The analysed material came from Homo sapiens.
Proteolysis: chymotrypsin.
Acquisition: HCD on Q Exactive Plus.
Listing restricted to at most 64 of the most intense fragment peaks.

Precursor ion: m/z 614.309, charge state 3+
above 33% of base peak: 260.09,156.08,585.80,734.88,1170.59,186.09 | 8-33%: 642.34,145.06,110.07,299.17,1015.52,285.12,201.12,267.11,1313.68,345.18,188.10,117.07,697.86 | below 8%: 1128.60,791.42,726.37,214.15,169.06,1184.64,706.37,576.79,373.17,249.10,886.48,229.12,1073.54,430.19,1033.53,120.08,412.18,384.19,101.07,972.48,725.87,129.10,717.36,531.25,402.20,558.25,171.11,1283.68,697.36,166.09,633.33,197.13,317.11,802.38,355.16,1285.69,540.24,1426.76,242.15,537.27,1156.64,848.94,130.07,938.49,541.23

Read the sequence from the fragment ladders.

The precursor m/z of 614.309 at charge 3+ translates to a neutral mass of 1839.905 Da.

Starting from water plus a proton (19.018), the y series reads from the C-terminus:
y1 156.08: +137.06 = H
y2 285.12: +129.04 = E
y3 384.19: +99.07 = V
y4 531.25: +147.06 = F
y6 802.38: +271.13 = possibly D + R
y8 972.48: +170.10 = possibly A + V, or G + L/I
y9 1073.54: +101.06 = T
y10 1170.59: +97.05 = P
y11 1283.68: +113.09 = L/I
Delta mass, final y ion to intact peptide (MH+): 557.23 = residues left unassigned

Starting from a proton (1.007), the b series reads from the N-terminus:
b2 145.06: +144.05 = possibly G + S
b3 260.09: +115.03 = D
b4 373.17: +113.08 = L/I
b5 430.19: +57.02 = G
b6 558.25: +128.06 = Q

Combined: <gap 144.05>DLGQLPT<gap 170.10><gap 271.13>FVEH. These steps give only the mass of each gap. Leu and Ile weigh the same, so both are written L.

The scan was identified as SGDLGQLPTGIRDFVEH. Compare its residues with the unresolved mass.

- SG: calculated 144.053, observed 144.05
- GI: calculated 170.106, observed 170.10
- RD: calculated 271.128, observed 271.13
Peptide mass: 1839.912 Da (calculated).

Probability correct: 0.99
Peaks accounted for: 101.07: imm(Q), 110.07: imm(H), 117.07: a2, 120.08: imm(F), 145.06: b2, 156.08: y1, 171.11: int LG, 186.09: int GQ, 201.12: int DL-CO, 214.15: int QL-CO, 229.12: int DL, 242.15: int QL, 260.09: b3, 267.11: y2-H2O, 285.12: y2, 299.17: int LGQ, 345.18: a4, 355.16: b4-H2O, 373.17: b4, 384.19: y3, 402.20: a5, 412.18: b5-H2O, 430.19: b5, 531.25: y4, 537.27: y9++, 540.24: b6-H2O, 558.25: b6, 576.79: y10-H2O++, 585.80: y10++, 633.33: y11-H2O++, 642.34: y11++, 697.36: y12-H2O++, 697.86: y12-NH3++, 706.37: y12++, 725.87: y13-H2O++, 726.37: y13-NH3++, 734.88: y13++, 791.42: y14++, 802.38: y6, 848.94: y15++, 972.48: y8, 1073.54: y9, 1170.59: y10, 1283.68: y11